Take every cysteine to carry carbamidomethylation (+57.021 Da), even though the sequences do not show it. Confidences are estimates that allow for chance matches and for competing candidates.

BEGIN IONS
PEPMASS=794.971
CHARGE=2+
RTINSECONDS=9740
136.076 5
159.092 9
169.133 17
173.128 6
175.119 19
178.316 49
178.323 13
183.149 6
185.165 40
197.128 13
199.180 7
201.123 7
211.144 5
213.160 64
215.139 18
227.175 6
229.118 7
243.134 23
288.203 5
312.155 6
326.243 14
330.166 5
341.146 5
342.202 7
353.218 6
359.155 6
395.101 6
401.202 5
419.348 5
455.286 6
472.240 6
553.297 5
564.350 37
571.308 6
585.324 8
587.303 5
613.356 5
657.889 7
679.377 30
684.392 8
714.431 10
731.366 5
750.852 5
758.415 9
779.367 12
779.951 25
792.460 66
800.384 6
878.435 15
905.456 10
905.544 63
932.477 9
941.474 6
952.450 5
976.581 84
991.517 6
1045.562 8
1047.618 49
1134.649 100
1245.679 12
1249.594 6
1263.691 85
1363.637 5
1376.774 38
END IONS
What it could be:
- VLIESAAIIDYLIR - high, 99%
PTMs: none | Formula: C74H125N17O21 | Calculated monoisotopic mass: 1587.9236 Da | Share of listed intensity explained: 72% | Backbone bonds with an ion: 11 of 13 | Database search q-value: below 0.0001 | Observed mass: 1587.927 Da | Order not fixed by the main ion series: V1-L2, Y11-L12
Marked peaks:
136.076 → imm. Y
175.119 → y1
185.165 → a2
199.180 → internal LI-CO
201.123 → internal ID-CO
213.160 → b2
215.139 → internal IE-CO
227.175 → internal LI
229.118 → internal ID
243.134 → internal IE
288.203 → y2
312.155 → internal IES-H2O
326.243 → b3
330.166 → internal IES
342.202 → internal IID
359.155 → internal ESAA
401.202 → internal IESA
455.286 → b4
564.350 → y4
613.356 → b6
679.377 → y5
684.392 → b7
792.460 → y6
905.544 → y7
976.581 → y8
1047.618 → y9
1134.649 → y10
1245.679 → y11-H2O
1263.691 → y11
1376.774 → y12

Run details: Sample conditions: organism: Homo sapiens; method: Orbitrap Fusion Lumos, trypsin digest, EThcD. Protein cleavage by trypsin. The fragments were produced by HCD.